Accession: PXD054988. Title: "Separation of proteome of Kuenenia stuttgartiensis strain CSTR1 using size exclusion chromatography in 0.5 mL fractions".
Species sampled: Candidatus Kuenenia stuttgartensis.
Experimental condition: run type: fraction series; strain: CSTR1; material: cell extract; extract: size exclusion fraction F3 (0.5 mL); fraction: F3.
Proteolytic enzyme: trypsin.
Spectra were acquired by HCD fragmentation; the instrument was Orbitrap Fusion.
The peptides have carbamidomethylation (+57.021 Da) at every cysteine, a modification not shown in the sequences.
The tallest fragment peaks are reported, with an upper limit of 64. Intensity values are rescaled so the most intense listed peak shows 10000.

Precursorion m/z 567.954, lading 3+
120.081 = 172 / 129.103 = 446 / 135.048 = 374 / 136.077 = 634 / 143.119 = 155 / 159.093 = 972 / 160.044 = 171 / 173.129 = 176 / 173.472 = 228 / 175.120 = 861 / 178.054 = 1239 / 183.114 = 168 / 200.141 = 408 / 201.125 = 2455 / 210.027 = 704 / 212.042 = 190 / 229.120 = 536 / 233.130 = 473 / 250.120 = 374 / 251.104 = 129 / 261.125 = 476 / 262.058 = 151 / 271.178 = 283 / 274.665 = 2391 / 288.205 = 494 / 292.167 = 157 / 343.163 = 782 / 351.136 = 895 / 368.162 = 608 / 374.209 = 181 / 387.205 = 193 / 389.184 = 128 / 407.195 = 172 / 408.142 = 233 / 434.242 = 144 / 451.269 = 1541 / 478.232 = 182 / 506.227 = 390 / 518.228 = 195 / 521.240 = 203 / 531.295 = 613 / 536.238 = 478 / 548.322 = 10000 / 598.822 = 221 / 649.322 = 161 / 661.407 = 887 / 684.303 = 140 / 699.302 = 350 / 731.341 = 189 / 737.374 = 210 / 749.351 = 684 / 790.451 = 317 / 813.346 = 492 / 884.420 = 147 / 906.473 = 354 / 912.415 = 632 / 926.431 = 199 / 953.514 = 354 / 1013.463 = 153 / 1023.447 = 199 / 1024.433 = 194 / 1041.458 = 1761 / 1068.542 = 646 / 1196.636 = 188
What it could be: {"DLNYKDYEIPYLR": "very high"}
PTMs: none
Molecular formula: C79H116N18O24
Monoisotopic mass: 1700.8410 Da
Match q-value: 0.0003
Measured neutral mass: 1700.840 Da
Stretches of unproven order: D1-L2
Peak identities:
m/z 136.077: Imm-Y
m/z 175.120: y1
m/z 201.125: a2
m/z 229.120: b2
m/z 233.130: int PY-CO
m/z 261.125: int PY
m/z 271.178: y2-NH3
m/z 274.665: y4^2+
m/z 288.205: y2
m/z 292.167: int YK
m/z 343.163: b3
m/z 374.209: int IPY
m/z 407.195: int YKD
m/z 408.142: int DYE
m/z 434.242: y3-NH3
m/z 451.269: y3
m/z 478.232: a4
m/z 506.227: b4
m/z 521.240: int NYKD
m/z 531.295: y4-NH3
m/z 536.238: int KDYE
m/z 548.322: y4
m/z 598.822: y9^2+
m/z 661.407: y5
m/z 731.341: b6-H2O
m/z 737.374: y11^2+
m/z 749.351: b6
m/z 790.451: y6
m/z 884.420: a7
m/z 912.415: b7
m/z 953.514: y7
m/z 1013.463: a8
m/z 1023.447: b8-H2O
m/z 1024.433: b8-NH3
m/z 1041.458: b8
m/z 1068.542: y8
m/z 1196.636: y9